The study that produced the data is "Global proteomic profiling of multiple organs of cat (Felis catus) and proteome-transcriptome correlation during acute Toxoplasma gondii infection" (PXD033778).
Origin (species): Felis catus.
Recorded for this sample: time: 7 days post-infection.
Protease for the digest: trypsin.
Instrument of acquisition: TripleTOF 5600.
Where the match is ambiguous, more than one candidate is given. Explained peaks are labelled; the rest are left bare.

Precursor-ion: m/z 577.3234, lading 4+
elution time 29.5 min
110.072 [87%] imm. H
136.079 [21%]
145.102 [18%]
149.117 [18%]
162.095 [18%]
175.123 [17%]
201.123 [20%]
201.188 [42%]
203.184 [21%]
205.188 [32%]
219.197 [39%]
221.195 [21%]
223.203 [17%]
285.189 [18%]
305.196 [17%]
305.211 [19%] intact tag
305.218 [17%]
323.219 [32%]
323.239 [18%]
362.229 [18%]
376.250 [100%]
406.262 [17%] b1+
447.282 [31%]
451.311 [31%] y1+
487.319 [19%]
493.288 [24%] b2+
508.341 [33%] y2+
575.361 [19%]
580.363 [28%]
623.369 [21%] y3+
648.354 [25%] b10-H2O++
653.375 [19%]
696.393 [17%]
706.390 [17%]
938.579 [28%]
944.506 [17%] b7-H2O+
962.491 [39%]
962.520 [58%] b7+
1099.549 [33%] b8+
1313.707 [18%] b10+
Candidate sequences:
1. [+304.2054]-TSPGSLDHITVVTADGK[+304.2054] (very strong)
PTMs: an iTRAQ 8-plex tag on the N-terminus and an iTRAQ 8-plex tag on K17
Molecular formula: C86[13C]14H168N26[15N]2O33
Theoretical neutral mass: 2305.2739 Da
Explained intensity: 35%
Precursor neutral mass: 2305.264 Da
Residues the ladder does not order: P3-D7, I9-T10, V11-A14